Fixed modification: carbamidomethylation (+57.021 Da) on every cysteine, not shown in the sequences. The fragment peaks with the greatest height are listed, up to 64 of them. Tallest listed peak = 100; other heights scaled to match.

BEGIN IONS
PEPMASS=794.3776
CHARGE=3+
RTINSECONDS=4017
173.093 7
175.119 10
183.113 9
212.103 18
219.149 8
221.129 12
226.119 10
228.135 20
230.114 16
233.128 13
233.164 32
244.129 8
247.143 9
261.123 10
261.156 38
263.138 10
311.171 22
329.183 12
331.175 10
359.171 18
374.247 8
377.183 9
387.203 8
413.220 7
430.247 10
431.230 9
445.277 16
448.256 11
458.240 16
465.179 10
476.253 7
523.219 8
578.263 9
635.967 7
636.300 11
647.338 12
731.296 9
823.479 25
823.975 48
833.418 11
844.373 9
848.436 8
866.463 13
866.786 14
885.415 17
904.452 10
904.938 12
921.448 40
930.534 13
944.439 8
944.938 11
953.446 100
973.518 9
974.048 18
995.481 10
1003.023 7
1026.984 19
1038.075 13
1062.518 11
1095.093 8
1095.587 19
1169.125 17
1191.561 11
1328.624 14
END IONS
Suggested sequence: VGATFPGYM(ox)IHESAAWSDALNK (0.99)
Mods: oxidation on M9; Protein match: Apyrase family protein (Esi_0055_0091, D7G4A7); Taxon: Ectocarpus siliculosus; Stretches of unproven order: V1-A3, P6-I10, S13-A14, S17-D18, A19-L20, N21-K22
Assignments: 261.16: y(2), 445.28: y(4), 647.34: y(6), 833.42: y(7), 904.45: y(8), 1062.52: y(10), 1191.56: y(11), 1328.62: y(12), 953.45: y(17) 2+, 1026.98: y(18) 2+, 228.14: b(3), 329.18: b(4), 476.25: b(5), 244.13: y(2)-NH3, 921.45: y(17)-CH4SO 2+, 944.44: y(17)-H2O 2+, 944.94: y(17)-NH3 2+, 311.17: b(4)-H2O, 458.24: b(5)-H2O, 448.26: a(5), 212.10: internal GAT-H2O, 230.11: internal GAT, 377.18: internal GATF, 465.18: internal PGYM(ox), 578.26: internal PGYM(ox)I

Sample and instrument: Biological source: Ectocarpus siliculosus. Conditions of this sample: strain: Ec32; material: histones from isolated nuclei; extract: acid-extracted histones, SDS-PAGE gel band, protease digest. Cleavage enzyme: trypsin. Acquisition details: instrument Q Exactive HF-X, fragmentation HCD.